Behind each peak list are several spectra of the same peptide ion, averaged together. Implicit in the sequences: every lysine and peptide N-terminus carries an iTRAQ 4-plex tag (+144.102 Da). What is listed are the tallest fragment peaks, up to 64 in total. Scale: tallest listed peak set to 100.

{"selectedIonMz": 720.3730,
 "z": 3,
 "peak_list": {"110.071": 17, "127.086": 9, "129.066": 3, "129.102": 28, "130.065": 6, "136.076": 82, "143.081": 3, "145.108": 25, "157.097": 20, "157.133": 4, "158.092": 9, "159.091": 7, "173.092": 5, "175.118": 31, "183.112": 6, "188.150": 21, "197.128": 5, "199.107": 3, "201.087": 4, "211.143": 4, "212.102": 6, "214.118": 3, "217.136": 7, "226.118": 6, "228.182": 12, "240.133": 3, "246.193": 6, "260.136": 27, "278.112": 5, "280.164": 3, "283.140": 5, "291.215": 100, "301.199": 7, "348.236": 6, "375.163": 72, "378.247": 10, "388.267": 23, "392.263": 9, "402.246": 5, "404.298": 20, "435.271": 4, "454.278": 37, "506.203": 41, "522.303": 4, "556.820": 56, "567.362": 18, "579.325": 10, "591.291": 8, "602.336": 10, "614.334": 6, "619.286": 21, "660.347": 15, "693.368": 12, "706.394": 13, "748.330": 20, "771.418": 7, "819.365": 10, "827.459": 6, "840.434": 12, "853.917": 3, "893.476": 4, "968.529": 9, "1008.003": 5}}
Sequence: DDMLEAIDKFNGSIFR, almost certain, 99%
Formula: C90[13C]6H151N23[15N]2O29S
Bond coverage: 14 of 15
Peak identities:
intact tag	145.108
y1-NH3	158.092
y1	175.118
b1	260.136
b2	375.163
y3	435.271
b3	506.203
y4	522.303
y8^2	556.820
y5	579.325
a4	591.291
y9^2	614.334
b4	619.286
y6	693.368
y11^2	706.394
b5	748.330
b6	819.365
y13^2	827.459
y7	840.434
b13-H2O^2	853.917

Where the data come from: Species: Plasmodium falciparum. Fragmentation method: HCD.